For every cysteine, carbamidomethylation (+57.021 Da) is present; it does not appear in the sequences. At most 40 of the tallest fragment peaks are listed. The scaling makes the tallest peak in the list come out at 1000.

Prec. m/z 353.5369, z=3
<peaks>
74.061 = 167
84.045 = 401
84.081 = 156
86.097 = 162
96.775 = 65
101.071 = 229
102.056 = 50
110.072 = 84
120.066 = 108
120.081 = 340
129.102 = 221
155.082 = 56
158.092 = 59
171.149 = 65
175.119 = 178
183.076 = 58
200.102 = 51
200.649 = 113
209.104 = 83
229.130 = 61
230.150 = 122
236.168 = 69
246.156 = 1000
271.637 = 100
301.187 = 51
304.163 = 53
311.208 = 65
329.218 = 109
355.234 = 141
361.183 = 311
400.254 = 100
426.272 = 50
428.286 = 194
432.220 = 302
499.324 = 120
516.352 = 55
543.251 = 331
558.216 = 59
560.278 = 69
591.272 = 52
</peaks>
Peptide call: TKVVAQADAR
Probability correct: 99%
Next best: nothing close
Mods: none
Theoretical neutral mass: 1057.5880 Da
Error: +0.8 ppm
Bond coverage: 8 of 9
Order not fixed by the main ion series: T1-K2
What each peak is: 175.119 [y1] | 246.156 [y2] | 361.183 [y3] | 432.220 [y4] | 560.278 [y5] | 230.150 [b2] | 329.218 [b3] | 428.286 [b4] | 499.324 [b5] | 158.092 [y1-NH3] | 229.130 [y2-NH3] | 543.251 [y5-NH3] | 271.637 [y5-H2O^2] | 311.208 [b3-H2O] | 74.061 [a1] | 200.102 [int. AQ] | 84.045 [imm. Q-NH3] | 84.081 [imm. K-NH3] | 101.071 [imm. Q]

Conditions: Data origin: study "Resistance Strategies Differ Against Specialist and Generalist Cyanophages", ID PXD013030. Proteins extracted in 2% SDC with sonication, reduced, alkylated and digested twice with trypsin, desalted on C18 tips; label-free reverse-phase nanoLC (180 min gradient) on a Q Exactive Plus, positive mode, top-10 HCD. Sample conditions: organism: Synechococcus; treatment: cyanophage infection. Proteins were digested with trypsin. Precursors were fragmented using HCD.